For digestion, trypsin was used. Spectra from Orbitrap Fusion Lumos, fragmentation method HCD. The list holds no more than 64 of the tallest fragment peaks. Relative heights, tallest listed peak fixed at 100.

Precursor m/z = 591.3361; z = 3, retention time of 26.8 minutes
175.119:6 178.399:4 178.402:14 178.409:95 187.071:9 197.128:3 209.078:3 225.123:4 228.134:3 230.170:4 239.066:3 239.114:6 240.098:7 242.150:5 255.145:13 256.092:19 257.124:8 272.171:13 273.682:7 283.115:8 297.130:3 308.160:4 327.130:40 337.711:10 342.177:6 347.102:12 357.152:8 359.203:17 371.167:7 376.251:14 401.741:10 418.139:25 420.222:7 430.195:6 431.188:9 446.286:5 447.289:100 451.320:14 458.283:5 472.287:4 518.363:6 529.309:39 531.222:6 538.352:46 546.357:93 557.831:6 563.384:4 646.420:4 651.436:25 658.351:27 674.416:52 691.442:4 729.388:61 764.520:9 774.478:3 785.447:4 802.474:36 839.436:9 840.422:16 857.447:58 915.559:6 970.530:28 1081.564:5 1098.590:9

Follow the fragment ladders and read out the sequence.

Charge 3+ and m/z 591.3361 put the neutral mass of the precursor at 1770.986 Da.

y series, read from the C-terminus, starting from water plus a proton (19.018):
y1 175.119: +156.101 = R
y2 272.171: +97.052 = P
y3 359.203: +87.032 = S
y4 472.287: +113.084 = L/I
y5 529.309: +57.022 = G
y6 658.351: +129.042 = E
y7 729.388: +71.037 = A
y8 857.447: +128.059 = Q
y9 970.530: +113.083 = L/I
y10 1098.590: +128.060 = Q
Whole peptide (MH+) minus the last y ion: 673.40 = an unread stretch

Series: b; read from: N-terminus; start: a proton (1.007):
b1 376.251: +375.244 = A with the terminal +304.21
b2 447.289: +71.038 = A
b3 546.357: +99.068 = V
b4 674.416: +128.059 = Q
b5 802.474: +128.058 = Q
b6 915.559: +113.085 = L/I

This spectrum was matched to [+304.2071]-AAVQQLQAEGLSPR, which has a computed mass of 1770.991 Da. These steps cannot tell L from I.

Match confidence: 99%
Annotation:
y(1)	175.12
EG internal	187.07
y(4)-NH3²⁺	228.13
QL internal	242.15
y(2)-NH3	255.15
QQ internal	257.12
y(2)	272.17
y(3)-NH3	342.18
y(3)	359.20
b(1)	376.25
y(8)-H2O²⁺	420.22
b(2)	447.29
y(4)	472.29
a(3)	518.36
y(5)	529.31
b(3)	546.36
a(4)	646.42
y(6)	658.35
b(4)	674.42
y(7)	729.39
a(5)	774.48
b(5)-NH3	785.45
b(5)	802.47
y(8)-H2O	839.44
y(8)-NH3	840.42
y(8)	857.45
b(6)	915.56
y(9)	970.53
y(10)-NH3	1081.56
y(10)	1098.59